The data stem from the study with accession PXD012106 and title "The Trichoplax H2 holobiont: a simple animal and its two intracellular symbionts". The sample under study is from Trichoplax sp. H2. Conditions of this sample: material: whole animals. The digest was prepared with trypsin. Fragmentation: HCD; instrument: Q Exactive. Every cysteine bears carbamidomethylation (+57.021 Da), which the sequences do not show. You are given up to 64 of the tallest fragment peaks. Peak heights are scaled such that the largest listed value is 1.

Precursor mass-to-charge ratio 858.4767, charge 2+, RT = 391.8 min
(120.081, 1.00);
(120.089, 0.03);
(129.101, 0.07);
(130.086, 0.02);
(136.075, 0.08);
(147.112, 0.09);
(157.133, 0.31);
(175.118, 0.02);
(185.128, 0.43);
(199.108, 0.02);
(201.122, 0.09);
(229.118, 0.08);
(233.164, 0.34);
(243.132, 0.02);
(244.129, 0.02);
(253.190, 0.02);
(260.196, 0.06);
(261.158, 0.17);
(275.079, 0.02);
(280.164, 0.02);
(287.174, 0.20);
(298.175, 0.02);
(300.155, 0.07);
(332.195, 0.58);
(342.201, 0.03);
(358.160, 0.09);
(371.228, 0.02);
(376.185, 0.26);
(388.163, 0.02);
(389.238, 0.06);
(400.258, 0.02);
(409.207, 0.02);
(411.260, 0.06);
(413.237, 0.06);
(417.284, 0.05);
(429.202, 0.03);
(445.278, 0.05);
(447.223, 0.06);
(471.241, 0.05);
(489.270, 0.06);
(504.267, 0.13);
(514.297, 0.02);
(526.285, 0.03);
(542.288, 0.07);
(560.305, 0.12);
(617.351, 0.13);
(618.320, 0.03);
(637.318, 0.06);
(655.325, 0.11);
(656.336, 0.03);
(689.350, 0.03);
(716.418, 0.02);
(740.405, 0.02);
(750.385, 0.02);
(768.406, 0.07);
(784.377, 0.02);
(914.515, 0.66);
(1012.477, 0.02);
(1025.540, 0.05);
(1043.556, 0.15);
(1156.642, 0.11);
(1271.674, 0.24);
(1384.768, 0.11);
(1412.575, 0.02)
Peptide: ALFIDLEPTVIDEIK
Chance of being right: 0.99
Modifications: none
Calculated monoisotopic mass: 1714.9393 Da
Explained intensity: 86%
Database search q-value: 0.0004
From protein: Tubulin alpha chain (TRIADDRAFT_54906, B3RTB7)
Peaks accounted for: {"120.081": "imm. F", "129.101": "y1-H2O", "130.086": "y1-NH3", "147.112": "y1", "157.133": "a2", "185.128": "b2", "199.108": "int(PT)", "201.122": "int(TV)", "229.118": "int(ID)", "233.164": "int(LF-CO)", "243.132": "int(LE)", "260.196": "y2", "261.158": "int(LF)", "280.164": "int(PTV-H2O)", "298.175": "int(PTV)", "332.195": "b3", "342.201": "int(IDL)", "358.160": "int(DLE)", "371.228": "y3-H2O", "376.185": "int(FID)", "389.238": "y3", "411.260": "int(PTVI)", "417.284": "a4", "445.278": "b4", "471.241": "int(IDLE)", "489.270": "int(LFID)", "504.267": "y4", "526.285": "int(PTVID)", "542.288": "b5-H2O", "560.305": "b5", "617.351": "y5", "655.325": "int(PTVIDE)", "716.418": "y6", "914.515": "y8", "1025.540": "y9-H2O", "1043.556": "y9", "1156.642": "y10", "1271.674": "y11", "1384.768": "y12"}